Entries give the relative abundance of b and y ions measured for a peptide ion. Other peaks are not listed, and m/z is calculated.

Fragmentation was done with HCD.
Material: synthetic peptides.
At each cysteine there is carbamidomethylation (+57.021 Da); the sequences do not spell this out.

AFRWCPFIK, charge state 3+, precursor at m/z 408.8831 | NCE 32
147.113 = 100 y1
188.111 = 2 b3^2
219.113 = 12 b2
252.663 = 24 y4^2
260.197 = 83 y2
281.150 = 4 b4^2
361.166 = 5 b5^2
375.214 = 48 b3
407.265 = 38 y3
503.768 = 30 y7^2
504.318 = 88 y4
561.293 = 19 b4
577.302 = 38 y8^2
664.349 = 6 y5
721.324 = 21 b5
850.428 = 4 y6
965.445 = 2 b7

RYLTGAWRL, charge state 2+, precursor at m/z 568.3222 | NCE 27
132.102 = 9 y1
320.172 = 6 b2
433.256 = 11 b3
502.775 = 100 b8^2
534.303 = 10 b4
591.325 = 8 b5
602.341 = 12 y5
662.362 = 64 b6
703.389 = 17 y6
816.473 = 22 y7
848.441 = 32 b7
979.536 = 57 y8

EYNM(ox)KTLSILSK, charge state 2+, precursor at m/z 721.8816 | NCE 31
147.113 = 42 y1
234.145 = 100 y2
293.113 = 6 b2
347.229 = 49 y3
407.156 = 16 b3
460.313 = 13 y4
492.229 = 4 b8^2
518.807 = 5 y9^2
547.345 = 27 y5
575.829 = 23 y10^2
657.360 = 20 y11^2
660.429 = 20 y6
761.477 = 50 y7
889.572 = 36 y8
983.450 = 7 b8
1036.607 = 14 y9
1096.534 = 8 b9
1150.650 = 5 y10
1209.618 = 6 b10

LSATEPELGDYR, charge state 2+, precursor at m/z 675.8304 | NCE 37
175.119 = 10 y1
201.123 = 13 b2
272.160 = 2 b3
338.182 = 74 y2
373.208 = 2 b4
425.209 = 9 y7^2
453.209 = 2 y3
502.251 = 1 b5
510.231 = 10 y4
623.315 = 20 y5
752.357 = 8 y6
849.410 = 100 y7
978.453 = 12 y8
1079.500 = 12 y9
1150.537 = 8 y10
1237.570 = 6 y11

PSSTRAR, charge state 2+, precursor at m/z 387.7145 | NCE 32
175.119 = 100 y1
185.092 = 10 b2
246.156 = 5 y2
295.672 = 3 y5^2
339.188 = 9 y6^2
373.172 = 8 b4
402.257 = 2 y3
529.273 = 4 b5
590.337 = 8 y5
600.310 = 3 b6

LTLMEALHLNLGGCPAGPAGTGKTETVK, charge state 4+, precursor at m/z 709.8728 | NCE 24
147.113 = 4 y1
215.139 = 81 b2
246.181 = 1 y2
328.223 = 9 b3
347.229 = 2 y3
438.574 = 16 y14^3
455.247 = 2 b8^2
459.264 = 5 b4
491.917 = 4 y15^3
529.931 = 3 y17^3
544.801 = 11 y11^2
567.626 = 5 y18^3
568.810 = 11 b10^2
573.312 = 11 y12^2
588.306 = 3 b5
608.830 = 4 y13^2
625.352 = 8 b11^2
643.335 = 2 y20^3
653.863 = 3 b12^2
657.357 = 77 y14^2
659.343 = 4 b6
682.374 = 11 b13^2
689.021 = 13 y21^3
726.716 = 7 y22^3
737.372 = 6 y15^2
750.395 = 15 y23^3
762.389 = 7 b14^2
765.883 = 9 y16^2
787.740 = 5 b24^3
793.409 = 47 y24^3
794.393 = 52 y17^2
837.089 = 57 y25^3
846.434 = 2 b16^2
850.935 = 7 y18^2
874.784 = 100 y26^3
907.957 = 6 y19^2
908.467 = 31 y27^3
920.505 = 4 y9
964.499 = 5 y20^2
1088.595 = 3 y11
1089.570 = 3 y22^2
1136.613 = 4 b10
1249.697 = 2 b11

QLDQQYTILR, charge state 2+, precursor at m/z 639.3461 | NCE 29
175.119 = 29 y1
242.150 = 16 b2
288.203 = 34 y2
357.177 = 22 b3
401.287 = 23 y3
461.261 = 1 y7^2
485.235 = 10 b4
502.335 = 62 y4
575.317 = 1 y9^2
613.294 = 3 b5
665.398 = 86 y5
793.457 = 59 y6
921.515 = 33 y7
1036.542 = 100 y8
1149.626 = 11 y9

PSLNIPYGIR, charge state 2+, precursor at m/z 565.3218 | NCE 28
175.119 = 5 y1
185.092 = 21 b2
298.176 = 9 b3
303.174 = 1 y5^2
345.224 = 3 y3
412.219 = 26 b4
508.288 = 10 y4
516.795 = 1 y9^2
525.303 = 24 b5
605.341 = 100 y5
718.425 = 13 y6
785.419 = 2 b7
832.468 = 22 y7
945.552 = 18 y8
955.525 = 1 b9
1032.584 = 19 y9

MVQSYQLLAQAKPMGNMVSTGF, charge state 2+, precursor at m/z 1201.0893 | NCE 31
166.086 = 22 y1
223.108 = 46 y2
231.116 = 35 b2
324.155 = 29 y3
359.175 = 68 b3
411.187 = 18 y4
446.207 = 37 b4
609.270 = 23 b5
620.297 = 12 y12^2
684.326 = 6 y13^2
737.329 = 37 b6
812.361 = 8 y8
850.413 = 56 b7
946.465 = 20 b17^2
963.497 = 24 b8
1034.534 = 22 b9
1040.454 = 100 y10
1162.593 = 7 b10
1168.549 = 51 y11
1233.630 = 24 b11
1239.586 = 43 y12
1367.645 = 18 y13
1438.682 = 68 y14
1551.766 = 31 y15
1664.850 = 18 y16
1792.908 = 13 y17